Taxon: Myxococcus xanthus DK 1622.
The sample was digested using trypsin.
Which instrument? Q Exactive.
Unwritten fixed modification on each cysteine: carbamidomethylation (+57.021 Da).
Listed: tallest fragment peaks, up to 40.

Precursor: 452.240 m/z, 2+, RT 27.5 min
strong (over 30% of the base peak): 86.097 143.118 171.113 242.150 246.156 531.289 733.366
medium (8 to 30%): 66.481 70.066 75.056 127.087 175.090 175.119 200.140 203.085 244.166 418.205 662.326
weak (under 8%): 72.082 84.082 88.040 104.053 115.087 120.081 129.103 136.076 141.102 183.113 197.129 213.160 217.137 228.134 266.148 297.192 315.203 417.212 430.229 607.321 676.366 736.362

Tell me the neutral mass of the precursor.
902.465 Da; that is (m/z − 1.00728) times 2.

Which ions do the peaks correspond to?
y1 +R 175.119, y2 +A 246.156, y4 +GD 418.205, y5 +L 531.289, y5++ 266.148, y6 +M 662.326, y7 +A 733.366, b2 +GI 171.113, b3 +A 242.150, a2 143.118, internal-AM-CO 175.090, internal-AM 203.085, immonium L/I 86.097, immonium D 88.040, immonium M 104.053

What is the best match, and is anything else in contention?
#1 GIAMLGDAR, probability 99%

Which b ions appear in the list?
b2 and b3.

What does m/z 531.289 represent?
At m/z 531.289: y5, corresponding to the last 5 residues (LGDAR), charge 1+.

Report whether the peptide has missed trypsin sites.
There are none.